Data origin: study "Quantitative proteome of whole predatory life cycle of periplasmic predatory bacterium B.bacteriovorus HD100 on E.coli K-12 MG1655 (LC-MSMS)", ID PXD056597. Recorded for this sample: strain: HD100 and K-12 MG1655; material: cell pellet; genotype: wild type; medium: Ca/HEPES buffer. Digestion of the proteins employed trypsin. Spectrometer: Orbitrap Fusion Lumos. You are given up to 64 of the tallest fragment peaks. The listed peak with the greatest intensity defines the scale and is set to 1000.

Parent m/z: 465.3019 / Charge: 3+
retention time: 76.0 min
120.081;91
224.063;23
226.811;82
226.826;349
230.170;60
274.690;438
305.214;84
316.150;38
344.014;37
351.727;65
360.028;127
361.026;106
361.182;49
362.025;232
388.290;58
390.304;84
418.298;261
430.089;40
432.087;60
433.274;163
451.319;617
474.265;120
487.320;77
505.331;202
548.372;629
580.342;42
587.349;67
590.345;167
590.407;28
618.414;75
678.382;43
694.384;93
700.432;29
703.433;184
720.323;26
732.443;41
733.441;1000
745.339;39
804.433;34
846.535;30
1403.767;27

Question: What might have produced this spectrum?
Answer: {"[+304.2071]-ISLDIPK[+304.2071]": 0.99}

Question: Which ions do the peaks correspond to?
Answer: y2^2 at 274.690 | whole tag at 305.214 | SLD internal at 316.150 | a1 at 390.304 | b1 at 418.298 | y1 at 451.319 | b2-H2O at 487.320 | b2 at 505.331 | y2 at 548.372 | b3 at 618.414 | b4 at 733.441

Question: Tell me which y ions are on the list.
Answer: y1 and y2.